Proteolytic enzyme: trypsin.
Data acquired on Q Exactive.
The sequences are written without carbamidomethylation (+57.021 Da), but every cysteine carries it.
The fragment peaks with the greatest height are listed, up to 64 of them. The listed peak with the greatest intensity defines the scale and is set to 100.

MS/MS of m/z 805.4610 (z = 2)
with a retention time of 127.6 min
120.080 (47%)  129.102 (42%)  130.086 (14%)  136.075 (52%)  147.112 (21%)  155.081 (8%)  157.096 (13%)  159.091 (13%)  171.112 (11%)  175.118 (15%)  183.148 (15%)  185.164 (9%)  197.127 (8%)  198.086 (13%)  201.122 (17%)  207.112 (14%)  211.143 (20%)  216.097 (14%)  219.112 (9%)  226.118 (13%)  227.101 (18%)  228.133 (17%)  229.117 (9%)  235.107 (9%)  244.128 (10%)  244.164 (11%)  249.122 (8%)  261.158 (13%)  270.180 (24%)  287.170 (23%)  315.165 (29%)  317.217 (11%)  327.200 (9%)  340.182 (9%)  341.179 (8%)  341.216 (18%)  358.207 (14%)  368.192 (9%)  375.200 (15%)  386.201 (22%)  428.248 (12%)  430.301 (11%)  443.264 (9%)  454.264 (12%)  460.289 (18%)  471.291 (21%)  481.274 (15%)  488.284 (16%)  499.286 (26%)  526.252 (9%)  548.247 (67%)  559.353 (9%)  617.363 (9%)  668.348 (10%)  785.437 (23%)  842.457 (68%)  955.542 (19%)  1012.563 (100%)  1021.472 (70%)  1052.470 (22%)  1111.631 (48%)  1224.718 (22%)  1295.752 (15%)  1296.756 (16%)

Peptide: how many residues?
Number of residues: 17.

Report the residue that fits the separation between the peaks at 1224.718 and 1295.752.
The spacing comes out at 71.034. That corresponds to alanine (A), residue mass 71.037.

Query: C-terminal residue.
Lysine (K).

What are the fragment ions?
1012.56: y(10), 842.46: y(8), 1111.63: y(11), 129.10: y(1)-H2O, 315.17: b(4), 499.29: b(6), 287.17: a(4), 785.44: y(7), 1224.72: y(12), 386.20: b(5), 471.29: a(6), 147.11: y(1), 955.54: y(9), 341.22: int(GVAL), 228.13: int(GVA), 1296.76: y(13) 13C, 481.27: b(6)-H2O, 1295.75: y(13), 216.10: b(3), 130.09: y(1)-NH3, 358.21: a(5), 198.09: b(3)-H2O, 226.12: int(SGV-H2O), 430.30: y(4), 317.22: y(3), 244.13: int(SGV), 368.19: b(5)-H2O, 327.20: int(VGIG), 526.25: int(PEELG)

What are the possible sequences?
{"ASGVALVGIGPEELGLK": 0.99}
Another precursor seems to contribute: GVLFAVPGAFTPGCSK, 2+, precursor 804.42. Ions: 157.10: b(2), 270.18: b(3), 488.28: b(5), 548.25: y(5), 1021.47: y(10)